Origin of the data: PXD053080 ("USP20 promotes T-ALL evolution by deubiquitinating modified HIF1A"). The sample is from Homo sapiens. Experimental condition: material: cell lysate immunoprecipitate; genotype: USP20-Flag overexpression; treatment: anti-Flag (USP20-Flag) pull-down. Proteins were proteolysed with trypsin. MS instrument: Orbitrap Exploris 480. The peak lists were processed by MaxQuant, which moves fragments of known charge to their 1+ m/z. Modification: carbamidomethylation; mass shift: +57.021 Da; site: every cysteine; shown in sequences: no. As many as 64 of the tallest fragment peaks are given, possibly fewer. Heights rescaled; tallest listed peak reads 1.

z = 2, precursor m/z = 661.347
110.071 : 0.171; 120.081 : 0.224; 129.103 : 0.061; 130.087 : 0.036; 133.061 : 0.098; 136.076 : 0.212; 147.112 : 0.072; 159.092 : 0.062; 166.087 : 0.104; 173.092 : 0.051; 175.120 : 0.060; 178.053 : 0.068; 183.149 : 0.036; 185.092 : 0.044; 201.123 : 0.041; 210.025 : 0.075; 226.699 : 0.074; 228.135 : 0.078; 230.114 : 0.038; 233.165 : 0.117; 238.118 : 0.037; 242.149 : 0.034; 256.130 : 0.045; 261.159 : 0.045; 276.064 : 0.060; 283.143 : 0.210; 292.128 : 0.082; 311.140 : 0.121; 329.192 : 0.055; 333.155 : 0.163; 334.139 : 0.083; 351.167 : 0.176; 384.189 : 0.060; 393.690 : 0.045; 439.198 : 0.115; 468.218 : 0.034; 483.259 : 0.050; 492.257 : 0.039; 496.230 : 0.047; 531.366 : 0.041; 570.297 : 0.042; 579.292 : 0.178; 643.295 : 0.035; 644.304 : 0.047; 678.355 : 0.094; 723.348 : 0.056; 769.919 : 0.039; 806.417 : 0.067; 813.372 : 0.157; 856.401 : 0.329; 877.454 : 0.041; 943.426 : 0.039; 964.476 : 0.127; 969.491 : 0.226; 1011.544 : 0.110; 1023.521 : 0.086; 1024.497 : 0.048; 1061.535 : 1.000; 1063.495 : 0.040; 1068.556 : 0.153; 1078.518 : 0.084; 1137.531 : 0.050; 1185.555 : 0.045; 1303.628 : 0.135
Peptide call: FLPSAQVSYPGR
Assignment confidence: confident, 99%
Mods: none
Molecular formula: C61H92N16O17
Calculated mass: 1320.6826 Da
Explained intensity: 38%
Bonds covered: 9 of 11
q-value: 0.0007
Precursor neutral mass: 1320.679 Da
Interpreted peaks:
ion	m/z
y1	175.120
y3	329.192
y4	492.257
y5	579.292
y6	678.355
y7	806.417
y8	877.454
y9	964.476
y10	1061.535
b2	261.159
a2	233.165
PSA-H2O internal	238.118
PSA internal	256.130
PSAQ internal	384.189
PSAQV internal	483.259
imm(F)	120.081
imm(Y)	136.076